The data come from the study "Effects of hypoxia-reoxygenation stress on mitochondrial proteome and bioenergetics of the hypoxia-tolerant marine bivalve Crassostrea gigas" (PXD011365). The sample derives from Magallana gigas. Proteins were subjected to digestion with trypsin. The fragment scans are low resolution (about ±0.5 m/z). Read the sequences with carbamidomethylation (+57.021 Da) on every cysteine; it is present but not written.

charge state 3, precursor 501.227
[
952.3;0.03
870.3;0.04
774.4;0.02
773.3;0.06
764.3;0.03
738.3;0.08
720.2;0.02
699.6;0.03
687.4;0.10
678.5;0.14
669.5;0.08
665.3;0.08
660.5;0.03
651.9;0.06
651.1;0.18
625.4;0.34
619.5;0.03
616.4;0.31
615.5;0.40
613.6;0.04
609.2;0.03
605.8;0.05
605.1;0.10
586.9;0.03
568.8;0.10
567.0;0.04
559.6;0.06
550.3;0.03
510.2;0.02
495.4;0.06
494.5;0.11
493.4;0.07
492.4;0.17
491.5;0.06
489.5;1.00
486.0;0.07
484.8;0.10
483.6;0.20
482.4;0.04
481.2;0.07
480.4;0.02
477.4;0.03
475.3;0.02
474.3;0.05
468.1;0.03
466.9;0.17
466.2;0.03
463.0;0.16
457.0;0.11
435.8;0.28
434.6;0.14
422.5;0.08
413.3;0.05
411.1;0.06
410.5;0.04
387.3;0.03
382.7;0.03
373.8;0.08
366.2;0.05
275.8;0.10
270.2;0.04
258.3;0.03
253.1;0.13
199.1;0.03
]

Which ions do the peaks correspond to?
253.1 b2, 275.8 y4(2+), 366.2 b3, 373.8 y6-H2O(2+) or y9-H2O(3+), 382.7 y6(2+), 413.3 y3, 463.0 y11(3+) or b4-H2O, 481.2 b4, 550.3 y4, 568.8 y9(2+), 609.2 b5, 625.4 y10(2+), 665.3 y5, 678.5 b11(2+), 738.3 b6, 764.3 y6, 952.3 b8

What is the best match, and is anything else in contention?
- DHLDQEVDHHEK (0.99)

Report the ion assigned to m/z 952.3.
It is b8 at m/z 952.3: the first 8 residues (DHLDQEVD), charge 1+.